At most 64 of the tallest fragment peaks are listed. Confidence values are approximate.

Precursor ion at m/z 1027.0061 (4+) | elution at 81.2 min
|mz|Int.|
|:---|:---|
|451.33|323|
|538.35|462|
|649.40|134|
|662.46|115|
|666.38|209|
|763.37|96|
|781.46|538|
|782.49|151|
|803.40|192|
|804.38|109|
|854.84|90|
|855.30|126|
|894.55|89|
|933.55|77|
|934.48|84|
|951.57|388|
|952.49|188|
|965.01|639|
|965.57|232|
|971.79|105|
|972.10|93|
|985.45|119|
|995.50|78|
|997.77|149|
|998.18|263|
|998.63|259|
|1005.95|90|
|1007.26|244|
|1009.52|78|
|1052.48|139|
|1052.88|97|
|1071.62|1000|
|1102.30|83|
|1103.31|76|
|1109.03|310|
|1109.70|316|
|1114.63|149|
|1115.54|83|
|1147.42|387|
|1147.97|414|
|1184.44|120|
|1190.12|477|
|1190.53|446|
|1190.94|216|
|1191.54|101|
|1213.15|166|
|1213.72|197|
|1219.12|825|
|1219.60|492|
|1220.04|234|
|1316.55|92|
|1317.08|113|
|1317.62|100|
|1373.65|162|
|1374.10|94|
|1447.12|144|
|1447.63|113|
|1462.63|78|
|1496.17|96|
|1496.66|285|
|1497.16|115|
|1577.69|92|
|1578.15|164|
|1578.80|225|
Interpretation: YGPQYGHPPPPPPPPEYGPHADSPVLM[+15.9949]VYGLDQSK[+304.2071], probability 98%
PTMs: oxidation on M27 and a TMTpro tag on K35
Elemental formula: C184[13C]7H275N43[15N]2O54S
Calculated monoisotopic mass: 4104.0052 Da
Cleavages seen: 13 of 34
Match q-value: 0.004
Protein's organism: Homo sapiens
Measured neutral mass: 4103.995 Da
Assignments: 451.33 [y1], 538.35 [y2], 649.40 [y3-NH3], 666.38 [y3], 781.46 [y4], 782.49 [y4 iso1], 803.40 [b7], 804.38 [b7 iso1], 854.84 [b16 2+], 894.55 [y5], 933.55 [y6-H2O], 951.57 [y6], 952.49 [y6 iso1], 965.01 [b18 2+], 972.10 [y15 2+ or y24 3+], 1052.48 [b29 3+], 1071.62 [b30 3+], 1114.63 [y7], 1115.54 [y7 iso1], 1147.42 [y29 3+ or b32 3+], 1190.12 [b33 3+ or y19-H2O 2+], 1213.72 [y8], 1317.08 [b25 2+], 1373.65 [b26 2+], 1447.12 [b27 2+], 1496.17 [b28 2+], 1578.15 [b29 2+]

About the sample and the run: Organism of origin: Homo sapiens. The sample: strain: Ramos; material: cells; extract: streptavidin enrichment of probe-labelled proteins (protein-directed ABPP); method: TMT multiplex, MS3, Orbitrap; multiplexed conditions: DMSO or competitors FWG-1A, FWG-1B, FWG-2A, FWG-2B (50 µM, 3 h) followed by alkyne probes FWG-3A, FWG-3B, FWG-4A, FWG-4B (10 µM, 1 h); fraction: 07. The protease used was trypsin. The data were collected using CID fragmentation. Fragments were measured at unit resolution, so match them within 0.5 m/z.